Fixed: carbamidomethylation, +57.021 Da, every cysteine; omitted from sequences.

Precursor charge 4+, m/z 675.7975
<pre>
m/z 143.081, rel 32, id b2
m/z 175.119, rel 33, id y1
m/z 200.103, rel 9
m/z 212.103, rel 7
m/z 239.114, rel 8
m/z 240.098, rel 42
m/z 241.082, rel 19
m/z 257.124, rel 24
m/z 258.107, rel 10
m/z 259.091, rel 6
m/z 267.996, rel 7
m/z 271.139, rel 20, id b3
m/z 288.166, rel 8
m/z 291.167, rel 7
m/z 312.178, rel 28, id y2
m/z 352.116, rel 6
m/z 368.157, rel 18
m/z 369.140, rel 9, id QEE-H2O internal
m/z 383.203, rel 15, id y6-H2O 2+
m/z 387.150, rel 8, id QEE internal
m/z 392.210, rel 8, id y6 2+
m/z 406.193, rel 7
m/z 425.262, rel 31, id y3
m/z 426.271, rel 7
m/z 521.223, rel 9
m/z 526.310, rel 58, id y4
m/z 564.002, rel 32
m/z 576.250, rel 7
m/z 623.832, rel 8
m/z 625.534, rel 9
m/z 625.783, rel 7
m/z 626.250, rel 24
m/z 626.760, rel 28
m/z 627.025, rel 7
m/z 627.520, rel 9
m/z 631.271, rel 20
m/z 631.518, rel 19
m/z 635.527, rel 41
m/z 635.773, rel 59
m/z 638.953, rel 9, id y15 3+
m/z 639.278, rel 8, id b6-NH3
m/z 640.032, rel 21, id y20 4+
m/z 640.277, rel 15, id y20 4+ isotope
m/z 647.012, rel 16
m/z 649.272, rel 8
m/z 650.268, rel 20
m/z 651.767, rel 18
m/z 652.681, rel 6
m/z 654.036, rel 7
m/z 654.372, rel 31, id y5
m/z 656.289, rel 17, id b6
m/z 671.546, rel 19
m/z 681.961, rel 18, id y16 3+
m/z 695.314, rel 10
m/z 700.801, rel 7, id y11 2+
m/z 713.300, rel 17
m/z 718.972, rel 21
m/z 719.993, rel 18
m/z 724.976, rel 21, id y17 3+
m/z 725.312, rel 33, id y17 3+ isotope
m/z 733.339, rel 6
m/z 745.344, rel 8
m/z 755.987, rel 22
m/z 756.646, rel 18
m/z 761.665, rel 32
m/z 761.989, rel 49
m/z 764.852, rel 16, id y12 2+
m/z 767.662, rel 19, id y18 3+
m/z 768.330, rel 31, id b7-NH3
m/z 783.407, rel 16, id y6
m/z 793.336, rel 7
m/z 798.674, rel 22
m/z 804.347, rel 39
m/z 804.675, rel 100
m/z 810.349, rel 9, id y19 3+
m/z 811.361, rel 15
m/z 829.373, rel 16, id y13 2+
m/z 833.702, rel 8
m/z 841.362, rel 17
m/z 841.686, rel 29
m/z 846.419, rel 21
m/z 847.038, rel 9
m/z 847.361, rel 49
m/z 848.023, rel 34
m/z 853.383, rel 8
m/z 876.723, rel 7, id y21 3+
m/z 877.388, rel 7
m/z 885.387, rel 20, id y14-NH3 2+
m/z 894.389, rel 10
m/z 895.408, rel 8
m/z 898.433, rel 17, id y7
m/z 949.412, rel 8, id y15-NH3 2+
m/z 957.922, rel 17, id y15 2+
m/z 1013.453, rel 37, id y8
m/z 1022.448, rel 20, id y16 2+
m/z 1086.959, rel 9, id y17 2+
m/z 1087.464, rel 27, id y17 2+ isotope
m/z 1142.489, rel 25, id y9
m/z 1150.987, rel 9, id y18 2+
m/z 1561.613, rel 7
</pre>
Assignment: AAQQQEEQEEKEEEDDEQTLHR with an M+1 precursor, 0.90
Calculated monoisotopic mass: 2698.1590 Da
Cleavages seen: 19 of 21
Source protein: Immunoglobulin-binding protein 1 (IGBP1, P78318)
Position in protein: 296-317
Species: Homo sapiens
Observed mass: 2699.161 Da (M+1 peak)
Residues the ladder does not order: Q8-E9

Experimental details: Species: Homo sapiens. Protease used: trypsin. Fragmentation = HCD.